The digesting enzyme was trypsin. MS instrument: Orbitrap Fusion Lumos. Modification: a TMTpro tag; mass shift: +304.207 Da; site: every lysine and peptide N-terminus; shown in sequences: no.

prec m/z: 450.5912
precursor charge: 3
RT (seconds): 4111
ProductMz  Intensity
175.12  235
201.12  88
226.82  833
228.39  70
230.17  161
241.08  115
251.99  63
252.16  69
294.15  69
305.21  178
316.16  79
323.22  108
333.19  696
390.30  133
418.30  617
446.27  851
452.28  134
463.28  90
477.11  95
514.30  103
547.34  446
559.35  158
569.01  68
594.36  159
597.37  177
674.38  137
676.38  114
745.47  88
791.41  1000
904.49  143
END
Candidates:
#1 IEEDLLGTR | 99%
Formula: C52[13C]7H101N13[15N]2O20
Calculated mass: 1348.7523 Da
Explained intensity: 66%
Backbone bonds with an ion: 7 of 8
Observed mass: 1348.752 Da
Labelled peaks: 175.12 [y1]; 333.19 [y3]; 446.27 [y4]; 559.35 [y5]; 674.38 [y6]; 418.30 [b1]; 547.34 [b2]; 676.38 [b3]; 791.41 [b4]; 904.49 [b5]; 316.16 [y3-17]; 390.30 [a1]; 305.21 [cleaved tag]